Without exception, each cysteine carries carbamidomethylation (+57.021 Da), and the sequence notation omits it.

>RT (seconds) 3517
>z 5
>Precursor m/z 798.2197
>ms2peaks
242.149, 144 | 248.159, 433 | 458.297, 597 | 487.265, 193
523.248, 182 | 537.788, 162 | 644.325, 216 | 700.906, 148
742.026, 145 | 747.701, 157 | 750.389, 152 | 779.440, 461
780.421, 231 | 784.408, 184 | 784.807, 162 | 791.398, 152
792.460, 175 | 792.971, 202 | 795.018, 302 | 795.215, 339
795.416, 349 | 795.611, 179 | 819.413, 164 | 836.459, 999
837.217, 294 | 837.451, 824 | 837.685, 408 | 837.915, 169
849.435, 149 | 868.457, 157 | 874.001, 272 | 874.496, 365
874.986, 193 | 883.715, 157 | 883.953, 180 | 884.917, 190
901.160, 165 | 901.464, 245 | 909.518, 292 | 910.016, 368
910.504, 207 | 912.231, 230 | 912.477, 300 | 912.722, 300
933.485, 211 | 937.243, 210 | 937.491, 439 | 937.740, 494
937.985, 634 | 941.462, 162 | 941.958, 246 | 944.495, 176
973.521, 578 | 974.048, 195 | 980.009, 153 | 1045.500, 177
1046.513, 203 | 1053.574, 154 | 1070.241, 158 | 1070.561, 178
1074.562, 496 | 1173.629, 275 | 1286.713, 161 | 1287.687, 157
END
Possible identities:
* AGLTNWHAGHIEVGHGMICKAYAILLVTHGPSHPITK, probable
Formula: C180H280N52O47S2; Calculated mass: 3986.0560 Da; Matched intensity: 45%; Protein: Histone-lysine N-methyltransferase Smyd1 (Smyd1, P97443); Position in protein: 399-435; Neutral mass: 3986.062 Da; Order not shown by the fragments: A1-L3, T4-H10, I11-E12, V13-G16, C19-K20, A23-L25, P31-H33, P34-I35, T36-K37
Interpreted peaks: 836.46 = y8, 458.30 = y4, 973.52 = y9, 1074.56 = y10, 779.44 = y7, 248.16 = y2, 910.02 = y17++ isotope, 874.50 = y16++ isotope, 909.52 = y17++, 1173.63 = y11, 874.00 = y16++, 941.96 = b18++ isotope, 644.33 = b12++, 1046.51 = b10 isotope, 487.27 = y9++, 884.92 = b17++, 523.25 = b10++, 1045.50 = b10, 792.46 = y15++, 819.41 = b16++, 941.46 = b18++, 537.79 = y10++, 1286.71 = y12, 747.70 = b21+++, 1053.57 = y19++, 242.15 = b3

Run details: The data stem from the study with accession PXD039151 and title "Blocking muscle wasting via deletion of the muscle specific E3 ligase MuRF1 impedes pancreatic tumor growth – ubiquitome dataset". Sample source (organism): Mus musculus. Experimental condition: material: tibialis anterior muscle (pooled); extract: diGly (K-ε-GG) ubiquitin remnant peptide enrichment. Protease used: trypsin. Instrument and fragmentation method: Orbitrap Fusion Lumos, HCD.